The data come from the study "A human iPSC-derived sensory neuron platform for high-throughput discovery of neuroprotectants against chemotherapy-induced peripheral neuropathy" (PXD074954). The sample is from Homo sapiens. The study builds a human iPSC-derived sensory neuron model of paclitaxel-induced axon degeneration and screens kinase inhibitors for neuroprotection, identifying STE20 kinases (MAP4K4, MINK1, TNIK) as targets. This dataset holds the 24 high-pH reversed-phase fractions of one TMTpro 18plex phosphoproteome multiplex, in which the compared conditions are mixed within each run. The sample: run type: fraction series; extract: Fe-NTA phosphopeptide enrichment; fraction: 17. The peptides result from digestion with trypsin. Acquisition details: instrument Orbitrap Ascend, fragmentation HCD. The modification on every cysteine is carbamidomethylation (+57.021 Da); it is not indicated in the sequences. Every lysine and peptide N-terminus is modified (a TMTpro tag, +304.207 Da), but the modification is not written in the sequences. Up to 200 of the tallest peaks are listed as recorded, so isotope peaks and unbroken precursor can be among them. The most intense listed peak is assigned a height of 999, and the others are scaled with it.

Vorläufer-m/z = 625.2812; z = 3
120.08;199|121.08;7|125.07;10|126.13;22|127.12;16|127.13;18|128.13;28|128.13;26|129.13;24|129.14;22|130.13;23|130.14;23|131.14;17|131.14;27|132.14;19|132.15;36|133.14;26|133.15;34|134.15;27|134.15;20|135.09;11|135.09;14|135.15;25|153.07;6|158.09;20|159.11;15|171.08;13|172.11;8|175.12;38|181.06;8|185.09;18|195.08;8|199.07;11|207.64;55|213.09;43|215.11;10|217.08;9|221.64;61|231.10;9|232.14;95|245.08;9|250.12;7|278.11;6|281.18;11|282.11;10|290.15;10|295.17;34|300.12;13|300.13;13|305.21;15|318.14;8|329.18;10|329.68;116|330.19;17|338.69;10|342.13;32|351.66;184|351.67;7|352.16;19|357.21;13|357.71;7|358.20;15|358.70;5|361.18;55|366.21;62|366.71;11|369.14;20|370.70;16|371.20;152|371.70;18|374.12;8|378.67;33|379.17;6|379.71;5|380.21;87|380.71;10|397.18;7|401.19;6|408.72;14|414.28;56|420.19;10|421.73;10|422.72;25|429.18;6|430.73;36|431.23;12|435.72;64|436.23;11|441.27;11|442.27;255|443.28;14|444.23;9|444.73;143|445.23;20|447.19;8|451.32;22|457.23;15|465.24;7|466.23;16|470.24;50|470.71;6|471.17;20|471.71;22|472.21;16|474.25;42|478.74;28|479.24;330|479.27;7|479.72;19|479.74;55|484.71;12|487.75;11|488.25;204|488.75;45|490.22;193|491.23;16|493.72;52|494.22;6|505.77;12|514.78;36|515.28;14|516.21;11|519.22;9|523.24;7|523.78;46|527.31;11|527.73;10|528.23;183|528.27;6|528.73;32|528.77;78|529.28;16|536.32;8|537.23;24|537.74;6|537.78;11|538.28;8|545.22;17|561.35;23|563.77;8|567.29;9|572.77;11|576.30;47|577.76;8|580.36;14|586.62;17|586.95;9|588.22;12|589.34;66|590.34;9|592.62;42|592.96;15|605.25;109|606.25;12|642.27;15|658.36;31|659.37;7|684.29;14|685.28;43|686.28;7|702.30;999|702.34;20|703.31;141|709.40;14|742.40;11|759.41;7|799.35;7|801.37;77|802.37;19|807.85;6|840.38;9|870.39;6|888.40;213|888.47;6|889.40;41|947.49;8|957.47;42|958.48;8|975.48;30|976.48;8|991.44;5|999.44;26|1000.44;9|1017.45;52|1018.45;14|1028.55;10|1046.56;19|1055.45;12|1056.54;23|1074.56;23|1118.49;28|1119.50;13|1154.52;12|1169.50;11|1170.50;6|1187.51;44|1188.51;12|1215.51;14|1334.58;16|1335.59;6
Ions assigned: y1 at 175.12, y2 at 232.14, y3 at 361.18, y4 at 490.22, y5 at 605.25, y6 at 702.30, y6++ at 351.66, y7 at 801.37, y7++ at 401.19, y8 at 888.40, y9 at 1017.45, y10 at 1118.49, b1 at 442.27, b1++ at 221.64, b2 at 589.34, b2++ at 295.17, b3++ at 378.67, b5++ at 493.72, b6++ at 537.23, y1-NH3 at 158.09, y2-NH3 at 215.11, y4-H2O at 472.21, y5-NH3 at 588.22, y6-H2O at 684.29, y6-NH3 at 685.28, y8-H2O at 870.39, y9-H2O at 999.44, y11-H3PO4 at 1187.51, y12-H3PO4 at 1334.58, b3-H3PO4 at 658.36, b3-H3PO4++ at 329.68, b4-H3PO4 at 759.41, b4-H3PO4++ at 380.21, b4-H2O++ at 420.19, b5-H3PO4++ at 444.73, b5-H2O++ at 484.71, b6-H3PO4 at 975.48, b6-H2O at 1055.45, b6-H3PO4++ at 488.25, b6-H2O++ at 528.23, b7-H3PO4 at 1074.56, b7-H2O at 1154.52, b7-H3PO4++ at 537.78, b7-H2O++ at 577.76, a1 at 414.28, a2 at 561.35, precursor-H3PO4+++ at 592.62, internal PD-CO at 185.09, internal ES-H2O at 199.07, internal PD at 213.09, internal ES at 217.08, internal TE at 231.10, internal DE at 245.08, internal PDE at 342.13, internal DEE at 374.12, internal PDEE at 471.17, imm F at 120.08, whole tag at 305.21, reporter at 126.13, reporter at 127.12, reporter at 127.13, reporter at 128.13, reporter at 128.13, reporter at 129.13, reporter at 129.14, reporter at 130.13, reporter at 130.14, reporter at 131.14, reporter at 131.14, reporter at 132.14, reporter at 132.15, reporter at 133.14, reporter at 133.15, reporter at 134.15, reporter at 134.15, reporter at 135.15, imm F iso1 at 121.08, b3-H3PO4++ iso1 at 330.19, y6++ iso1 at 352.16, b3++ iso1 at 379.17, b4-H3PO4++ iso1 at 380.71, b1 iso1 at 443.28, b5-H3PO4++ iso1 at 445.23, b6-H3PO4++ iso1 at 488.75, y4 iso1 at 491.23, b5++ iso1 at 494.22, b6-H2O++ iso1 at 528.73, b6++ iso1 at 537.74, b7-H3PO4++ iso1 at 538.28, b2 iso1 at 590.34, precursor-H3PO4+++ iso1 at 592.96, y5 iso1 at 606.25, b3-H3PO4 iso1 at 659.37, y6-NH3 iso1 at 686.28, y6 iso1 at 703.31, y7 iso1 at 802.37, y8 iso1 at 889.40, b6-H3PO4 iso1 at 976.48, y9-H2O iso1 at 1000.44, y9 iso1 at 1018.45, y10 iso1 at 1119.50, y11-H3PO4 iso1 at 1188.51, y12-H3PO4 iso1 at 1335.59
Call: HFS(ph)TESVPDEEGR (0.98)
Modifications: phosphorylation on S3
Formula: C70[13C]7H118N19[15N]2O31P
Calculated mass: 1872.8216 Da
Precursor error: +0.1 ppm
Share of listed intensity explained: 71%
Species: Homo sapiens
Residues the ladder does not order: none